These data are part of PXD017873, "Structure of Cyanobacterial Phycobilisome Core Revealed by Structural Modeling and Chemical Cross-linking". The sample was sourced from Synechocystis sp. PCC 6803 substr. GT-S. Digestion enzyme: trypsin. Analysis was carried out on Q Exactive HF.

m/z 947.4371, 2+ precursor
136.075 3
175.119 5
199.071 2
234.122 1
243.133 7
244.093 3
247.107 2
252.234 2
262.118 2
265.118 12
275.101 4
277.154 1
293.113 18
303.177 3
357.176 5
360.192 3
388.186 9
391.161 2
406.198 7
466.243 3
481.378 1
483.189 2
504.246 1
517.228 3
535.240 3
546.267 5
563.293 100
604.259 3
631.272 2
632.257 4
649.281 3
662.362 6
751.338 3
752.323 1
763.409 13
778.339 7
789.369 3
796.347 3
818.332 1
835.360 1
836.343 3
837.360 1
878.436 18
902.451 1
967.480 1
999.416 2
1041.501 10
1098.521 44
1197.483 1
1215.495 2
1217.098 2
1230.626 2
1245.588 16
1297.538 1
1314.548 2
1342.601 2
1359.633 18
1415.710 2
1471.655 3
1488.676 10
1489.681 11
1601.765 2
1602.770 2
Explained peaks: 175.119 y1 +R; 303.177 y2 +Q; 466.243 y3 +Y; 563.293 y4 +P; 662.362 y5 +V; 763.409 y6 +T; 878.436 y7 +D; 1041.501 y8 +Y; 1098.521 y9 +G; 1245.588 y10 +F; 1359.633 y11 +N; 1488.676 y12 +E; 1601.765 y13 +L; 293.113 b2 +EY; 406.198 b3 +L; 535.240 b4 +E; 649.281 b5 +N; 796.347 b6 +F; 546.267 y4-17; 1342.601 y11-17; 1471.655 y12-17; 275.101 b2-18; 388.186 b3-18; 517.228 b4-18; 631.272 b5-18; 632.257 b5-17; 778.339 b6-18; 835.360 b7-18; 836.343 b7-17; 999.416 b8-17; 1314.548 b11-17; 265.118 a2; 234.122 internal NF-28; 243.133 internal LE; 244.093 internal EN; 262.118 internal NF; 277.154 internal YL; 357.176 internal LEN; 360.192 internal VPY; 391.161 internal ENF; 483.189 internal FGYD; 504.246 internal LENF; 136.075 immonium Y; 1489.681 y12 isotope; 1602.770 y13 isotope
Interpretation: EYLENFGYDTVPYQR (almost certain)
Mods: none
Elemental formula: C87H120N20O28
Calculated mass: 1892.8581 Da
From protein: Photosystem I-associated linker protein CpcL (cpcL, P74625)
Position in protein: 148-162
Neutral mass: 1892.860 Da
Peptide ends: one end was not made by the enzyme
Residues whose order the peaks leave open: E1-Y2